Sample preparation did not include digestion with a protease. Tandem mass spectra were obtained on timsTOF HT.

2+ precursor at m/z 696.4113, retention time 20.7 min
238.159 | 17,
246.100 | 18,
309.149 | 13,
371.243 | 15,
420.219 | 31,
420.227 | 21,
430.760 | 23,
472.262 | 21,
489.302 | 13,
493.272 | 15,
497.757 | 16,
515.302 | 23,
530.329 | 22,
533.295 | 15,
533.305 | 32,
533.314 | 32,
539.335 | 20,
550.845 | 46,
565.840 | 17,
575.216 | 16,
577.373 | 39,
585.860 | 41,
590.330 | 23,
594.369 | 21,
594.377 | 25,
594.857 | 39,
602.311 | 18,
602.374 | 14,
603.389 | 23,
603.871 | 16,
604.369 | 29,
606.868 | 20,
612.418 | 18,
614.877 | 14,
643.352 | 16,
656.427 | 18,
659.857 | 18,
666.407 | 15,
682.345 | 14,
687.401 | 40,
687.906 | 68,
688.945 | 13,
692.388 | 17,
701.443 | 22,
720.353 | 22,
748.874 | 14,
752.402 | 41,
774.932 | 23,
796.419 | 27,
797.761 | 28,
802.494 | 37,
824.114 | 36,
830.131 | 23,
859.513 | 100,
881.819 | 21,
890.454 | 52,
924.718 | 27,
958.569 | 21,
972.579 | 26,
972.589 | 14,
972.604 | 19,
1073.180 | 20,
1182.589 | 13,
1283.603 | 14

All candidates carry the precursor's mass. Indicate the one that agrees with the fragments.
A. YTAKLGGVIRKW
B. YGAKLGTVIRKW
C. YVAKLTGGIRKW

Pick B, YGAKLGTVIRKW.

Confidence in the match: 99%
Peak identities: b4 (420.227); y3-NH3 (472.262); y3 (489.302); b5-H2O (515.302); b10²⁺ (530.329); b5 (533.305); y9²⁺ (550.845); y10-H2O²⁺ (577.373); b11-NH3²⁺ (585.860); b6 (590.330); b11²⁺ (594.369); y4 (602.374); y11²⁺ (614.877); p-H2O²⁺ (687.401); p-NH3²⁺ (687.906); y5 (701.443); y6 (802.494); y7 (859.513); y8 (972.604)